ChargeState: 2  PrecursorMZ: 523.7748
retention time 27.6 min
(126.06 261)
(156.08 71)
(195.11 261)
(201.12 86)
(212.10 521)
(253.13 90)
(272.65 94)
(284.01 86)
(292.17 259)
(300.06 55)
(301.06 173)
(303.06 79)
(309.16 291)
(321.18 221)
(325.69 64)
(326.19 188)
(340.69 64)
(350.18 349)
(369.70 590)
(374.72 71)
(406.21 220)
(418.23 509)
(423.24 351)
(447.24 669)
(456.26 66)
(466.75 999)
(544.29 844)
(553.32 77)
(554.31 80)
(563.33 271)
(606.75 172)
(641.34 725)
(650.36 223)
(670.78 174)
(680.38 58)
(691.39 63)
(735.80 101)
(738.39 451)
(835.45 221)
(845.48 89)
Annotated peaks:
156.08,y(1)
253.13,y(2)
350.18,y(3)
447.24,y(4)
544.29,y(5)
272.65,y(5)(2+)
641.34,y(6)
321.18,y(6)(2+)
738.39,y(7)
369.70,y(7)(2+)
835.45,y(8)
418.23,y(8)(2+)
466.75,y(9)(2+)
212.10,b(3)
309.16,b(4)
406.21,b(5)
195.11,int. PP
292.17,int. PPP
Proposed sequence: GGPPPPPPPPH (prob. 99%)
Chemical formula: C50H71N13O12 | Mass error: +0.5 ppm | Share of listed intensity explained: 72% | Cleavages seen: 9 of 10 | Source protein: Actin nucleation-promoting factor WASL (WASL, O00401) | Species: Homo sapiens

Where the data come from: The sample derives from Homo sapiens. For these spectra the fragmentation method was HCD.